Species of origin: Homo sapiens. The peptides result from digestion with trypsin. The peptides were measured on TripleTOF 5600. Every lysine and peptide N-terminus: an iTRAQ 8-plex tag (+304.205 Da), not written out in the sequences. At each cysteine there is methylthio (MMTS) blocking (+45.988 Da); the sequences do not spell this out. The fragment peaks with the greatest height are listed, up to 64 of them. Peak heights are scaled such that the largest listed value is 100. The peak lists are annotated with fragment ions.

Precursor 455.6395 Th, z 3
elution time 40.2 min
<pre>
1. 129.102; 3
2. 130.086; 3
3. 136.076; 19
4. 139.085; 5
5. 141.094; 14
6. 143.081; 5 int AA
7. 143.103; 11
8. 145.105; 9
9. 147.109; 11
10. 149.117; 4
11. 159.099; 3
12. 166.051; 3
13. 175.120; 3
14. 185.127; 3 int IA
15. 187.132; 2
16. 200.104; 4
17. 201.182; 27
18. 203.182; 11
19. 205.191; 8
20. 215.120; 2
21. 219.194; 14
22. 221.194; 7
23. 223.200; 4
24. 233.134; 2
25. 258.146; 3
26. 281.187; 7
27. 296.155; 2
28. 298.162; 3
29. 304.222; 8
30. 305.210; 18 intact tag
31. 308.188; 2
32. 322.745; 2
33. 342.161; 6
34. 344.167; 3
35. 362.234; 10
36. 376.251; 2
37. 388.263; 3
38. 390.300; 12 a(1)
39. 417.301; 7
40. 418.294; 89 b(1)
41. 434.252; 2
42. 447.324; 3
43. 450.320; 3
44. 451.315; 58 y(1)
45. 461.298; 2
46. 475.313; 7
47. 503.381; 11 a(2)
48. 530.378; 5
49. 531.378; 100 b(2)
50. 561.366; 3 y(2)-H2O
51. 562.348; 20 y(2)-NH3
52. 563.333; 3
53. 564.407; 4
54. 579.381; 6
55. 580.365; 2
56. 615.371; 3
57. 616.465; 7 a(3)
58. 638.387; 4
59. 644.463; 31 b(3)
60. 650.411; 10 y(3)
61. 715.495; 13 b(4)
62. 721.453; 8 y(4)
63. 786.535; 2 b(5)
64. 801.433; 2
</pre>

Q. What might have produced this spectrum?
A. LLIAAQK [very high, 99%]

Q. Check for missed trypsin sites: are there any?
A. Zero missed sites.

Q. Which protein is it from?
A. Erlin-1 (ERLIN1, O75477), residues 195 to 201 (not unique: other genes encoding it, 1).

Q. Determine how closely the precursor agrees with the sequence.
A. Since the calculated m/z is 455.6410, the error works out to -3.3 ppm.

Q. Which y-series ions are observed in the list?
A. y1, y3 and y4.